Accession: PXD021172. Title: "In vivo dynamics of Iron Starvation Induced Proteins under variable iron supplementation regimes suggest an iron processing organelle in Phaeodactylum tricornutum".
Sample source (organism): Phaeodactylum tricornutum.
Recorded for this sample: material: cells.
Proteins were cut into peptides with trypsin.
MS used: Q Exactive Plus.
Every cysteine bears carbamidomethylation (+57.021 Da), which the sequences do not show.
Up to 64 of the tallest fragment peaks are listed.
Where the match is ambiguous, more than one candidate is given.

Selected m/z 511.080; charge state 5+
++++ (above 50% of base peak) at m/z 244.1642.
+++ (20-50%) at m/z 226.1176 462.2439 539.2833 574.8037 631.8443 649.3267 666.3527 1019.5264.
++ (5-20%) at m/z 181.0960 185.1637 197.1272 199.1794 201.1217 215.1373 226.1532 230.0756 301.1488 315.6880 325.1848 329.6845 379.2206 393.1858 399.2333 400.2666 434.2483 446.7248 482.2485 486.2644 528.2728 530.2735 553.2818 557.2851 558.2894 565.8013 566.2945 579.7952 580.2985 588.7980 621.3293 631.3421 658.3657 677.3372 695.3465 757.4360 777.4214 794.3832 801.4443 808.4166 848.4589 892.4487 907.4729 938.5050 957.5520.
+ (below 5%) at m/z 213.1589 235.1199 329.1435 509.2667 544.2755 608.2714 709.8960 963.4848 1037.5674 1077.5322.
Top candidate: RIESYKDGGVAIPQVHPVVFDPK (confidence 99%)
Formula: C117H183N31O33; Monoisotopic mass: 2550.3595 Da; Intensity explained: 54%; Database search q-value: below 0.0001; Residues whose order the peaks leave open: R1-E3, G8-V10, P13-Q14, P17-D21, P22-K23
Interpreted peaks:
y2: 244.16
y10-NH3^2+: 574.80
PQVH internal: 462.24
y11^2+: 631.84
b5: 649.33
y2-H2O: 226.15
PVVFD internal: 558.29
PQV internal: 325.18
y7: 801.44
b6: 777.42
DGG internal: 230.08
b7: 892.45
b11^2+: 588.80
b10^2+: 553.28
b11-H2O^2+ iso1: 580.30
b11-H2O^2+: 579.80
b3: 399.23
a5: 621.33
PQVHPV internal: 658.37
b7^2+: 446.72
y8: 938.51
b4: 486.26
KDG internal: 301.15
b4-NH3^2+: 235.12
y9: 1037.57
b10-H2O^2+: 544.28
DGGV internal: 329.14